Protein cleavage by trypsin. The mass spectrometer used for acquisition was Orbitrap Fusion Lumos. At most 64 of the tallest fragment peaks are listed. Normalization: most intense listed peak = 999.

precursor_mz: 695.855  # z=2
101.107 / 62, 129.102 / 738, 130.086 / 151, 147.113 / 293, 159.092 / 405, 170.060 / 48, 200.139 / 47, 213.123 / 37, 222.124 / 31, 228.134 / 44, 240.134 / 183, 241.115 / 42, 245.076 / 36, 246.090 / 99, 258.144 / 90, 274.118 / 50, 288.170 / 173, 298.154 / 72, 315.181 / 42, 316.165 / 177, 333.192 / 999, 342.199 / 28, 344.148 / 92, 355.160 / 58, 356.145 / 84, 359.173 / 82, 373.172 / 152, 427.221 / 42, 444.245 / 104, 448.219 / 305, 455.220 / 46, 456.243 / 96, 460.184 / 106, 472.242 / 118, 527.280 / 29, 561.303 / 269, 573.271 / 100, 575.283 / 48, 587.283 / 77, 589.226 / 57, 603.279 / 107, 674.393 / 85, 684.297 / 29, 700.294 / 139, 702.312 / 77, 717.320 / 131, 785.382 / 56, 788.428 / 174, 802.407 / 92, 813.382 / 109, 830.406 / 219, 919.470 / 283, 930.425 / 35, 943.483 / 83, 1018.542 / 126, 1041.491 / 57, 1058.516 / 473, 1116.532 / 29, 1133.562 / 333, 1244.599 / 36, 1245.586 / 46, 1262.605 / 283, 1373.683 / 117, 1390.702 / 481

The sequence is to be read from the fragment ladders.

From precursor m/z 695.855 and charge 2+, the neutral mass comes to 1389.695 Da.

Series: y; read from: C-terminus; start: water plus a proton (19.018):
y1 147.113: +128.095 = K
y2 333.192: +186.079 = W
y3 448.219: +115.027 = D
y4 561.303: +113.084 = L/I
y6 788.428: +227.125 = a mass that would fit A + R, or L/I + N, or Q + V
y7 919.470: +131.042 = M
y8 1018.542: +99.072 = V
y9 1133.562: +115.020 = D
y10 1262.605: +129.043 = E
What is left from the last y ion to MH+: 128.10 = K

b ladder as read from the N-terminus, with a proton (1.007) as the base:
b2 258.144: +257.137 = a mass that would fit E + K, or R + T
b3 373.172: +115.028 = D
b4 472.242: +99.070 = V
b5 603.279: +131.037 = M
b6 717.320: +114.041 = N
b7 830.406: +113.086 = L/I
b8 943.483: +113.077 = L/I
b9 1058.516: +115.033 = D
b10 1244.599: +186.083 = W
What remains between the final b ion and the whole peptide (MH+, less water)? 128.09 = K

Spectrum assigned to KEDVMNILDWK (calc. 1389.696 Da). These steps cannot tell L from I.

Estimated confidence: very strong
Fragment matches: y1+ 147.113, y2+ 333.192, y3+ 448.219, y4+ 561.303, y6+ 788.428, y7+ 919.470, y8+ 1018.542, y9+ 1133.562, y10+ 1262.605, b2+ 258.144, b3+ 373.172, b4+ 472.242, b5+ 603.279, b6+ 717.320, b7+ 830.406, b8+ 943.483, b9+ 1058.516, b10+ 1244.599, y1-H2O+ 129.102, y1-NH3+ 130.086, y2-H2O+ 315.181, y2-NH3+ 316.165, y9-NH3+ 1116.532, y10-NH3+ 1245.586, b2-H2O+ 240.134, b2-NH3+ 241.115, b3-H2O+ 355.160, b3-NH3+ 356.145, b6-NH3+ 700.294, b7-NH3+ 813.382, b9-NH3+ 1041.491, a1+ 101.107, a4+ 444.245, a5+ 575.283, a7+ 802.407, precursor+ 1390.702, internal NI-CO 200.139, internal NI 228.134, internal ED 245.076, internal MN 246.090, internal MNI 359.173, internal NILD 456.243, internal DVMN 460.184, imm. W 159.092